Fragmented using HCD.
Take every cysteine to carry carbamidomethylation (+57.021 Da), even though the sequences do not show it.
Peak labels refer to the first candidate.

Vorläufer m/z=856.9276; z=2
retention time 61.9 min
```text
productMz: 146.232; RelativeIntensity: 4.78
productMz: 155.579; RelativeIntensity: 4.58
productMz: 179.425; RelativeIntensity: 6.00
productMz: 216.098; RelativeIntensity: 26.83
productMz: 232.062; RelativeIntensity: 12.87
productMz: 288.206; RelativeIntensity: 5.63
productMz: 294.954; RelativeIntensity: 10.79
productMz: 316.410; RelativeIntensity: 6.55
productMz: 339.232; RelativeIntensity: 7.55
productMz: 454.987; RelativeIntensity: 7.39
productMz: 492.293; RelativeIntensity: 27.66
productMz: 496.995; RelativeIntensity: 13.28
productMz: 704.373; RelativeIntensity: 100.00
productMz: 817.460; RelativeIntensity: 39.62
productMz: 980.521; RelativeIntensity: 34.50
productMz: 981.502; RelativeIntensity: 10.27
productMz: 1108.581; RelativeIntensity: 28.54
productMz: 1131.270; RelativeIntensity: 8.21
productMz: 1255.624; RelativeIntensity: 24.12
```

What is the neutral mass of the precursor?
Take the m/z, subtract 1.00728, multiply what remains by 2, and you get 1711.841 Da.

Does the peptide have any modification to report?
No, nothing to report.

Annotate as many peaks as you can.
288.206 y(2); 492.293 y(4); 704.373 y(6); 817.460 y(7); 980.521 y(8); 1108.581 y(9); 216.098 b(2)

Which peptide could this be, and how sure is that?
SQNQFQYLPDGFLR
Match confidence: secure

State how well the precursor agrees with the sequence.
The computed m/z is 856.9232; the error is therefore +5.2 ppm.

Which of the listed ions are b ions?
b2.

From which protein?
Transforming growth factor beta activator LRRC33 (NRROS, Q86YC3), residues 336 to 349.

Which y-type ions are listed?
y2, y4, y6, y7, y8 and y9.